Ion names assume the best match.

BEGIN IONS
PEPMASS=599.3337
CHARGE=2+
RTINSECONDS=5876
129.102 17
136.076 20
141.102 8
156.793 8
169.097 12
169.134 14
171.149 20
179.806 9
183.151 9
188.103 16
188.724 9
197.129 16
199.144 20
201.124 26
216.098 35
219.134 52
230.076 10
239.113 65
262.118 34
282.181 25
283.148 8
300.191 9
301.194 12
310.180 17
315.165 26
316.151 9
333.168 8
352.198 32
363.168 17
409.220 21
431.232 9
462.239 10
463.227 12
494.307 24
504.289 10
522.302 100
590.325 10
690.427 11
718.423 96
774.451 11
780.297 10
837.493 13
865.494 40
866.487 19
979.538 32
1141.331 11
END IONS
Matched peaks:
PV-CO internal: 169.134
NT-CO internal: 188.103
PV internal: 197.129
y2-H2O: 201.124
NT internal: 216.098
y2: 219.134
b2: 239.113
FN internal: 262.118
b6++: 310.180
y3-H2O: 315.165
y3-NH3: 316.151
b3: 352.198
FNT internal: 363.168
b4: 409.220
y4-H2O: 462.239
a5: 494.307
b5-H2O: 504.289
b5: 522.302
prec-H2O++: 590.325
a7: 690.427
b7: 718.423
a8: 837.493
b8: 865.494
b9: 979.538
Peptide matches:
1. THLGLPVFNTV [confident]
Calculated mass: 1196.6554 Da | Error: -2.1 ppm | Explained intensity: 72% | Bonds covered: 8 of 10 | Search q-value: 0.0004 | Observed mass: 1196.653 Da | Cleavage: one end was not made by the enzyme | Order not shown by the fragments: T1-H2, T10-V11

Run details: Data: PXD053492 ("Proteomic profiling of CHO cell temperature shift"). Sample: Cricetulus griseus. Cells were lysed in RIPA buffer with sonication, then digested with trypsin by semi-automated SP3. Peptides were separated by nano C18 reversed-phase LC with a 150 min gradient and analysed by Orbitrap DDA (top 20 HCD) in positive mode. Sample details: strain: CHO-K1 (monoclonal antibody producing); material: cells; medium: SFM-II; treatment: 37 °C (no shift). Peptides were generated by digestion with trypsin. Setup: Orbitrap Eclipse, HCD.